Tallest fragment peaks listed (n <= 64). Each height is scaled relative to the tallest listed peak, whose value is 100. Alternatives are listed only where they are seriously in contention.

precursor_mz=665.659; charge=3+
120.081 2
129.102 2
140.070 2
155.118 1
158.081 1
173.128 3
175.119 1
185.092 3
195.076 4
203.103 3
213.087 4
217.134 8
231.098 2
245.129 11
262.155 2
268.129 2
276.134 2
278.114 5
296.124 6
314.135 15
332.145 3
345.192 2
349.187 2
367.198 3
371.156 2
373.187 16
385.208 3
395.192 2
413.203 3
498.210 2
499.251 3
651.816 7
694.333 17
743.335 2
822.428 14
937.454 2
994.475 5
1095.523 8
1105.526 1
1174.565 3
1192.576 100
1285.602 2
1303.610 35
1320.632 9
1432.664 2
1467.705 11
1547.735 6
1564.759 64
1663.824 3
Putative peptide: ETTVPFQPTGDKPVYC[Carbamidomethyl]R
Probability: 99%
Mods: carbamidomethylation on C16
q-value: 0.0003
Measured neutral mass: 1993.955 Da
Order not fixed by the main ion series: E1-T2, P13-V14, Y15-C16
Explained peaks: 1192.576 = y10, 1564.759 = y13, 1303.610 = y11-NH3, 694.333 = y5, 373.187 = internal PFQ, 314.135 = b3-H2O, 822.428 = y6, 245.129 = internal PF, 1467.705 = y12, 1320.632 = y11, 1095.523 = y9, 217.134 = internal PF-CO, 651.816 = y11-H2O++, 1547.735 = y13-NH3, 994.475 = y8, 213.087 = b2-H2O, 1663.824 = y14, 1174.565 = y10-H2O, 332.145 = b3, 499.251 = internal PTGDK, 203.103 = a2, 413.203 = b4-H2O, 231.098 = b2, 498.210 = y3, 276.134 = internal FQ, 371.156 = internal PTGD, 937.454 = y7, 120.081 = imm. F, 175.119 = y1

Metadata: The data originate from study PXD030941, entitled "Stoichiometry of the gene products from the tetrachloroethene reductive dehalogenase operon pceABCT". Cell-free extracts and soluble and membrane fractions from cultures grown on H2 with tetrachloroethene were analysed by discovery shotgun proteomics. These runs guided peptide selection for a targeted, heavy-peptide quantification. Digest: trypsin. Measured on Orbitrap Exploris 480.